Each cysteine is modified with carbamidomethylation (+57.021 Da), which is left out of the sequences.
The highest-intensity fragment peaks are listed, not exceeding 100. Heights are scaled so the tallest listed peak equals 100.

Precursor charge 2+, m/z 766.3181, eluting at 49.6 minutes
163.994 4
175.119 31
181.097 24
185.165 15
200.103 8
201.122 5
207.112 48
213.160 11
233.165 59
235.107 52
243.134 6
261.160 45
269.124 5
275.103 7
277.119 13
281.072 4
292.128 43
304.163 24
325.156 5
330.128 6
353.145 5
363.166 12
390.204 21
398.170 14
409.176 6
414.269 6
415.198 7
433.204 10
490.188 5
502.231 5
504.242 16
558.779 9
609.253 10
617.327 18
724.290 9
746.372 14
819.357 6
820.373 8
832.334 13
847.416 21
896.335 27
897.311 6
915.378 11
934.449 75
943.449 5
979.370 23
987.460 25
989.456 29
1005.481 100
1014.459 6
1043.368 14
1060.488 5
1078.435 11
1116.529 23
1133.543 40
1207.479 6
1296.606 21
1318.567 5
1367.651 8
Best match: LFEVM(+15.99)GDDAEM(+15.99)DK
Certainty: very high
Chemical formula: C63H98N14O26S2
Calculated monoisotopic mass: 1530.6218 Da
Bonds covered: 7 of 12
Source protein: Cell division protein FtsZ (ftsZ, Q1LIN1)
Observed mass: 1530.622 Da
Assignments: 233.165 a2, 261.160 b2, 896.335 y8, 979.370 y9-CH4SO, 390.204 b3, 1043.368 y9, 832.334 y8-CH4SO, 1078.435 y10-CH4SO, 609.253 y5, 724.290 y6, 409.176 y3, 1207.479 y11-CH4SO

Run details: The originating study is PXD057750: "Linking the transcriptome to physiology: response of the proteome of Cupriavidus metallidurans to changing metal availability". Organism of origin: Cupriavidus metallidurans CH34. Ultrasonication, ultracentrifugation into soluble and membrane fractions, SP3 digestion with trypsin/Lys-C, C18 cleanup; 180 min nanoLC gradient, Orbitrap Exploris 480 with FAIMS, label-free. Sample details: medium: Tris-buffered mineral salt medium with sodium gluconate. Digestion enzyme: trypsin. Fragment spectra were generated by HCD and measured on Orbitrap Exploris 480.